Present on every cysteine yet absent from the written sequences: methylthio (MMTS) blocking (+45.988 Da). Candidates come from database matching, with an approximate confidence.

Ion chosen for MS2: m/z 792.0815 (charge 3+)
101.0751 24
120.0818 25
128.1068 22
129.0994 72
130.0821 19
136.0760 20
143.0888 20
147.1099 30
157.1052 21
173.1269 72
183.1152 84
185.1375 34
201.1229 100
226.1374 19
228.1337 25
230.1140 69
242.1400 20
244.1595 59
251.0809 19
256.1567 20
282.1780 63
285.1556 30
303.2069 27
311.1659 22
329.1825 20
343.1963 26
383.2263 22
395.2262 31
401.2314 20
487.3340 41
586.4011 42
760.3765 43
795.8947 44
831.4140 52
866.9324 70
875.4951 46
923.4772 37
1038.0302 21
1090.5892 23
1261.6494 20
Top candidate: VTVTQLAAAGNSGNSQSSDVALRK (confidence 99%)
Molecular formula: C97H168N32O37 | Precursor error: -0.9 ppm | Intensity explained: 63% | Backbone bonds with an ion: 13 of 23 | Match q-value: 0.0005 | Neutral mass: 2373.223 Da | Order not shown by the fragments: V1-T2, T4-Q5, G10-S12, G13-N14, S15-Q16, S17-D19, A21-R23
Fragment annotation:
101.0751 24 ?
120.0818 25 ?
128.1068 22 ?
129.0994 72 ?
130.0821 19 ?
136.0760 20 ?
143.0888 20 ?
147.1099 30 y1
157.1052 21 ?
173.1269 72 a2
183.1152 84 b2-H2O
185.1375 34 ?
201.1229 100 b2
226.1374 19 ?
228.1337 25 ?
230.1140 69 internal TQ
242.1400 20 ?
244.1595 59 ?
251.0809 19 ?
256.1567 20 ?
282.1780 63 b3-H2O
285.1556 30 ?
303.2069 27 ?
311.1659 22 ?
329.1825 20 internal VTQ
343.1963 26 internal TQL
383.2263 22 b4-H2O
395.2262 31 ?
401.2314 20 ?
487.3340 41 y4
586.4011 42 y5
760.3765 43 y15^2
795.8947 44 y16^2
831.4140 52 y17^2
866.9324 70 y18^2
875.4951 46 y8
923.4772 37 y19^2
1038.0302 21 y21^2
1090.5892 23 y10
1261.6494 20 y12

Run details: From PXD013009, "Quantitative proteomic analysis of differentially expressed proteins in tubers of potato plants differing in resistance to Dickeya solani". Biological source: Solanum tuberosum. Sample conditions: material: tuber tissue. Cleaved with trypsin. Spectra were acquired on Q Exactive.